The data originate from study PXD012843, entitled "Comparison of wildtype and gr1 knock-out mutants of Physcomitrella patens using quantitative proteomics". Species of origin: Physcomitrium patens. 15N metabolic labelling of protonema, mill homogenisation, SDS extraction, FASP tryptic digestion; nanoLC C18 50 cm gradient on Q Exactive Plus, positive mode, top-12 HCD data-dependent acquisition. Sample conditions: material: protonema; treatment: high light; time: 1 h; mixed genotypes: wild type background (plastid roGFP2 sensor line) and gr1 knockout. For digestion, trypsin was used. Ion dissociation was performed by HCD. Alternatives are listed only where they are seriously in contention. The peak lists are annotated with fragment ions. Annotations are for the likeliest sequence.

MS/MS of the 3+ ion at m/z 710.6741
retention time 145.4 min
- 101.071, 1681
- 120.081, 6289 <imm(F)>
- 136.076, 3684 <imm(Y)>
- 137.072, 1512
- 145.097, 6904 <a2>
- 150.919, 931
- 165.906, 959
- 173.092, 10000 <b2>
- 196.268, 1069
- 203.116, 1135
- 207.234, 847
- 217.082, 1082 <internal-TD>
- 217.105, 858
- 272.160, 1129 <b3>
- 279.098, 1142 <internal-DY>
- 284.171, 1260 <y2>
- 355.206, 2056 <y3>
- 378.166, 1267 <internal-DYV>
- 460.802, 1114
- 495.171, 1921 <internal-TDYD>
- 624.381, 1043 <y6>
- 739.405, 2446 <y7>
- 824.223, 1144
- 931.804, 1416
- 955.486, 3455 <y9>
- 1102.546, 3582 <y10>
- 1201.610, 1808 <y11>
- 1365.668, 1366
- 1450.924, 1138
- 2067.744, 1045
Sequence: TAVTDYDYVFSEN[+0.9840]GLVAHK
Conf.: 98%
Next best: nothing close
Modified residues: deamidation on N13; Elemental formula: C96H140N22O33; Mass error: +2.4 ppm; Bond coverage: 9 of 18; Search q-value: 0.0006